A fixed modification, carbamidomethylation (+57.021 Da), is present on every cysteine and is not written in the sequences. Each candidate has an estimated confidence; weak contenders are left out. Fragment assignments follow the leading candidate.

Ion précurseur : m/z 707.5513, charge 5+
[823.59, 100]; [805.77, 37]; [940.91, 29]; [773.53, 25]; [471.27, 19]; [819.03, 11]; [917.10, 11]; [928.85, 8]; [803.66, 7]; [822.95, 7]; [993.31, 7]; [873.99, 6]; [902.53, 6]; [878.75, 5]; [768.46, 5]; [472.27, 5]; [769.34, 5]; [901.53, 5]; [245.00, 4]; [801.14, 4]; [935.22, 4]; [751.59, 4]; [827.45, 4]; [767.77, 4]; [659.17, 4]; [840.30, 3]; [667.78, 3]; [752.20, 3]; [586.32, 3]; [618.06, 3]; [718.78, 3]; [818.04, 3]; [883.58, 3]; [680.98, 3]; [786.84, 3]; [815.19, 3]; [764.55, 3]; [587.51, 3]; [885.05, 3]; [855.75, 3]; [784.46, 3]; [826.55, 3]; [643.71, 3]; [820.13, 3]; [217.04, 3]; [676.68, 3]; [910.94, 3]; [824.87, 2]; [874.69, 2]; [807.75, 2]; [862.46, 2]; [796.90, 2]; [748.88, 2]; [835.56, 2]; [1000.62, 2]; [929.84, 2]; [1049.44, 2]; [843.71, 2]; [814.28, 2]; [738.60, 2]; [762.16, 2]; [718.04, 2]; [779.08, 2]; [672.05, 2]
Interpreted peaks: [(471.27, "y4"), (814.28, "y7"), (901.53, "y8"), (885.05, "y15²⁺"), (245.00, "b2"), (217.04, "a2"), (472.27, "y4 iso1")]
Best match: DEAESGRIQAKNHLESYAYSLRNSLDDPNLK
Assignment confidence: fairly high
Modified residues: none
Error: +0.5 ppm
Backbone bonds with an ion: 5 of 30
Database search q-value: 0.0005
Protein: Probable heat shock protein ssa2 (ssa2, O59855)
Observed mass: 3532.720 Da
Order not fixed by the main ion series: D1-E2, A3-S16, Y17-N23, L25-D27, P28-K31

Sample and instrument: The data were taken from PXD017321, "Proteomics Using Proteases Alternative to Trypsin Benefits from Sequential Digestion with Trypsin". Sample from Schizosaccharomyces pombe OY26. Experimental condition: strain: oy26; material: whole cell lysate; extract: in-gel digest with AspN. Proteolysis was carried out with Asp-N. The peptide ions were fragmented by CID; the mass spectrometer was LTQ Orbitrap Elite. Low-resolution MS/MS; allow 0.5 m/z on fragment masses.